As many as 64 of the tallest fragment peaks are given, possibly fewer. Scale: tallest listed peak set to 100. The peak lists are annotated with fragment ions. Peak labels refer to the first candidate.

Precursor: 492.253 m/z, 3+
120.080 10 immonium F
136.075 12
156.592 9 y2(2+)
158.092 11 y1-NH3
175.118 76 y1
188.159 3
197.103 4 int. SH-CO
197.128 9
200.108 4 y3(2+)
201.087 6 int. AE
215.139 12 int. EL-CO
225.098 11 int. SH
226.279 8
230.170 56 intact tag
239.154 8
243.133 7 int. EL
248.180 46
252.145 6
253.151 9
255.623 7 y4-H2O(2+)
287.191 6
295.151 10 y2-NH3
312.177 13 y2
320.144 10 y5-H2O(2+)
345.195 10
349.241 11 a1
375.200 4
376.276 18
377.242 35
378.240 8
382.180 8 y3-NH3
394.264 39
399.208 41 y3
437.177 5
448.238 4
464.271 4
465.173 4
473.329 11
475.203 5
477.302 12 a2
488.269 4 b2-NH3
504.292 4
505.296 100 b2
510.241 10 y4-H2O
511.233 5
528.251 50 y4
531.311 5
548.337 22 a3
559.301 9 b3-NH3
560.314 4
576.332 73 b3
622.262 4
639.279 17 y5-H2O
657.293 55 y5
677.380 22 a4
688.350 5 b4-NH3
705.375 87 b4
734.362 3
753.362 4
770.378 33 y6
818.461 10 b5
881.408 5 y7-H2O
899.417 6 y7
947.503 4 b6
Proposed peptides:
* [TMT6plex]-FQAELEESHR [99%]
PTMs: a TMT 6/10/11-plex tag on the N-terminus
Molecular formula: C61[13C]4H100N17[15N]O21
Calculated monoisotopic mass: 1473.7415 Da
From protein: Pericentrin (PCNT, O95613)
Protein positions: 593-602
Species: Homo sapiens
Residues whose order the peaks leave open: F1-Q2

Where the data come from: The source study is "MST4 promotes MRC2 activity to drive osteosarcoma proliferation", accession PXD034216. Origin (species): Homo sapiens. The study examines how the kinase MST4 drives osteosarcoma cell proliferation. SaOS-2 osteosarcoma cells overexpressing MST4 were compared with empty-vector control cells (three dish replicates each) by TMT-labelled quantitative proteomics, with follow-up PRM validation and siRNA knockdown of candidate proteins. Experimental condition: strain: SaOS-2; material: osteosarcoma cells; tmt mix: MST4 overexpression and empty vector control, three replicates each. Protease for the digest: trypsin. Mass spectrometer Orbitrap Fusion, fragmentation HCD.